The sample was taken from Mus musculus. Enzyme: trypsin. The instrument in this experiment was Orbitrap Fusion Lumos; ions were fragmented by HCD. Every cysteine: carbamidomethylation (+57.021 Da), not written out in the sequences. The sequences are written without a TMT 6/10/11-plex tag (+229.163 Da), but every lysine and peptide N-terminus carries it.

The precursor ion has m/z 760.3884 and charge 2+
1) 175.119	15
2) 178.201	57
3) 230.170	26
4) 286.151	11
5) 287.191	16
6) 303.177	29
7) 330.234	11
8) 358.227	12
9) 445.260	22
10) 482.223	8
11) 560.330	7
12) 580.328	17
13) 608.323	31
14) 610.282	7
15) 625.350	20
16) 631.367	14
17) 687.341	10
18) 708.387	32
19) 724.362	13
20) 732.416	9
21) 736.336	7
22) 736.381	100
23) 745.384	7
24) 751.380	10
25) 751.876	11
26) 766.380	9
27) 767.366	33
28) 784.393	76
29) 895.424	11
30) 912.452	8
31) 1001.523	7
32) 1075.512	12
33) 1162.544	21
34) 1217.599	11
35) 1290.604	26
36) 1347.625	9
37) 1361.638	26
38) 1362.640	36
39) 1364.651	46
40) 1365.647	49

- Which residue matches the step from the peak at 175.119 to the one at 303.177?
  Observed difference: 128.058. Matching residue: glutamine (Q). Residue mass: 128.059.

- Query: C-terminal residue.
  R, that is, arginine.

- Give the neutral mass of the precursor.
  1518.762 Da, found by subtracting 1.00728 from the m/z and multiplying the difference by 2.

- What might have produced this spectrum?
  GASYQPPASEQR - very strong, 99%

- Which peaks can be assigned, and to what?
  [(175.119, "y(1)"), (230.170, "intact tag"), (286.151, "y(2)-NH3"), (287.191, "b(1)"), (303.177, "y(2)"), (330.234, "a(2)"), (358.227, "b(2)"), (445.260, "b(3)"), (482.223, "int(PPASE)"), (580.328, "a(4)"), (608.323, "b(4)"), (610.282, "int(PPASEQ)"), (687.341, "y(6)"), (708.387, "a(5)"), (736.381, "b(5)"), (751.380, "p-H2O++"), (751.876, "p-NH3++"), (766.380, "y(7)-H2O"), (767.366, "y(7)-NH3"), (784.393, "y(7)"), (895.424, "y(8)-NH3"), (912.452, "y(8)"), (1001.523, "b(8)"), (1075.512, "y(9)"), (1162.544, "y(10)"), (1217.599, "b(10)")]

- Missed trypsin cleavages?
  None present.

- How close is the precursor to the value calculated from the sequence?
  Computed m/z 760.3888, giving -0.5 ppm error.

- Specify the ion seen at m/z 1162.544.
  The peak at m/z 1162.544 is the ion y(10), which here means the last 10 residues (SYQPPASEQR), charge 1+.